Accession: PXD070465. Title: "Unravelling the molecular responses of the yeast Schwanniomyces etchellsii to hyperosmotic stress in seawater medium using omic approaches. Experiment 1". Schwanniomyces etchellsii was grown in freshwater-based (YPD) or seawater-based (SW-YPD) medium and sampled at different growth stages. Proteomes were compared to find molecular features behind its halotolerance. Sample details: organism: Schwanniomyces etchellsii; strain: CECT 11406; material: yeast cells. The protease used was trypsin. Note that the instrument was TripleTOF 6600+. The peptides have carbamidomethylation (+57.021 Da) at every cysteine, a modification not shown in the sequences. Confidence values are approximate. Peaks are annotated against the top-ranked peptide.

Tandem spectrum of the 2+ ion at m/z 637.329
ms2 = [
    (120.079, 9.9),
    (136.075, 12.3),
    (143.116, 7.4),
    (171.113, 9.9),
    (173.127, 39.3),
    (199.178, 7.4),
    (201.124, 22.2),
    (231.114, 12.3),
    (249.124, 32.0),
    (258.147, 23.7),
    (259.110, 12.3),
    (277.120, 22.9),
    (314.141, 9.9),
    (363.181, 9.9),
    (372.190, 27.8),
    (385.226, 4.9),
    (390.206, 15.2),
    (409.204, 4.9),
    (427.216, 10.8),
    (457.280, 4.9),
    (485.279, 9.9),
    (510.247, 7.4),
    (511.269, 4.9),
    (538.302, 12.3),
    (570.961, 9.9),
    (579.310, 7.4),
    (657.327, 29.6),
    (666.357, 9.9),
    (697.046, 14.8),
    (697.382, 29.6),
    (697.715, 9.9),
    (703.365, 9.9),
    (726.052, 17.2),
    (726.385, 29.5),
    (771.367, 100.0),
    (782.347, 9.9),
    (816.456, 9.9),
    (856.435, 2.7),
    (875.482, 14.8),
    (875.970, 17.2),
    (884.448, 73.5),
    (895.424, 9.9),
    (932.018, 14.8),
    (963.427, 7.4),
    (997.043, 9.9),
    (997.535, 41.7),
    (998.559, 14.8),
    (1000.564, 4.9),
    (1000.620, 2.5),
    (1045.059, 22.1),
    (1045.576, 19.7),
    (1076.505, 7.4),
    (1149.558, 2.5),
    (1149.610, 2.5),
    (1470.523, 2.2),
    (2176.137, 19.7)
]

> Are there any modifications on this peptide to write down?
Modifications to report: none.

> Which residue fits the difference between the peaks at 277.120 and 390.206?
Gap: 113.086 | Match: leucine or isoleucine (L/I) | Residue mass: 113.084

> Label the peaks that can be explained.
771.367 -> y6; 884.448 -> y7; 997.535 -> y8; 249.124 -> a2; 657.327 -> y5; 372.190 -> b3-H2O; 258.147 -> y2-H2O; 277.120 -> b2; 390.206 -> b3; 259.110 -> b2-H2O; 120.079 -> imm F; 363.181 -> y3; 485.279 -> b4-H2O; 510.247 -> y4

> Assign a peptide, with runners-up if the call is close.
1. EFLINFFSEK: almost certain

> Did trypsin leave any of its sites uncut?
Missed cleavages: none.